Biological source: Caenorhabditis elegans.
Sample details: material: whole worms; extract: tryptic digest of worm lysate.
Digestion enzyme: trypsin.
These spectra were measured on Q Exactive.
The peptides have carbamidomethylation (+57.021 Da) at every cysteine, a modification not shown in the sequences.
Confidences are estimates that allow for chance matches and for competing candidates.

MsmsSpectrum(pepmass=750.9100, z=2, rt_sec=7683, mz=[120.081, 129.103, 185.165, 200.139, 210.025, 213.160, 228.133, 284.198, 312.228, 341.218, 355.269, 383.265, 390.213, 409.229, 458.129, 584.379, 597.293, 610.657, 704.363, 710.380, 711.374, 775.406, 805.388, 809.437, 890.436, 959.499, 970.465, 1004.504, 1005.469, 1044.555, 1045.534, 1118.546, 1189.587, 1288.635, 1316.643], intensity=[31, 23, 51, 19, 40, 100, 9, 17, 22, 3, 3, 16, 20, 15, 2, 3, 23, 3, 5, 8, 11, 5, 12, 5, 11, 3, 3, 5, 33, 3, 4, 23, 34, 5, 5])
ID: VLVAIDDANSLWGK
Assignment confidence: 99%
Calculated monoisotopic mass: 1499.7984 Da
Precursor error: +4.7 ppm
Share of listed intensity explained: 62%
Backbone bonds with an ion: 7 of 13
Stretches of unproven order: V1-L2, A8-L11, W12-K14
What each peak is: y1-H2O 129.103 | a2 185.165 | b2 213.160 | internal LVA 284.198 | b3 312.228 | a4 355.269 | b4 383.265 | y3 390.213 | y7 775.406 | y8 890.436 | y9 1005.469 | y10 1118.546 | y11 1189.587